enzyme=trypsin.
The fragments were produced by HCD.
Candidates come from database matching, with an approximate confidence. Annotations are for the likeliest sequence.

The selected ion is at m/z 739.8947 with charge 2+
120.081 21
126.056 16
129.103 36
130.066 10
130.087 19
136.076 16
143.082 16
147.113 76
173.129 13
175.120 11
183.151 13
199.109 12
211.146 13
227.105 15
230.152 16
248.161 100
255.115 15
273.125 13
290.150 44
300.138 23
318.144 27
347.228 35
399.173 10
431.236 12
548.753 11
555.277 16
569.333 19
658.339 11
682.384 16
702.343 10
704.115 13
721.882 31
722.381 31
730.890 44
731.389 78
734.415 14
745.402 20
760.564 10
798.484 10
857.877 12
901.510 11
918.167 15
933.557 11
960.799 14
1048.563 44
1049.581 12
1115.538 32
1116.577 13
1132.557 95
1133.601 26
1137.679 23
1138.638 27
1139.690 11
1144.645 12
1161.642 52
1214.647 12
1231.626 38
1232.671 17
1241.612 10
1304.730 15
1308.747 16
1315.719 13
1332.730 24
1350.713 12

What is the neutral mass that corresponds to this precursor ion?
By the relation M = (m/z − 1.00728) × 2, M is 1477.775 Da.

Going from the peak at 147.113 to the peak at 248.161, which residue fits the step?
The interval measures 101.048 and matches threonine (T), residue mass 101.048.

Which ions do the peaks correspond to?
y(1) +K (147.113), y(2) +T (248.161), y(3) +V (347.228), y(8) (1048.563), y(9) +L (1161.642), b(2) +(ac)-QF (318.144), b(3) +L (431.236), b(8) (1132.557), b(9) +V (1231.626), y(1)-H2O (129.103), y(1)-NH3 (130.087), y(2)-H2O (230.152), b(2)-H2O (300.138), b(8)-NH3 (1115.538), a(1) (143.082), a(2) (290.150), prec-H2O++ (730.890), prec-NH3++ (731.389), Imm-F (120.081)

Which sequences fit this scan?
(ac)-QFLFRPWDVTK
Estimated confidence: 0.99
Lower-ranked matches: none close

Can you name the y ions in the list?
y1, y2, y3, y8 and y9.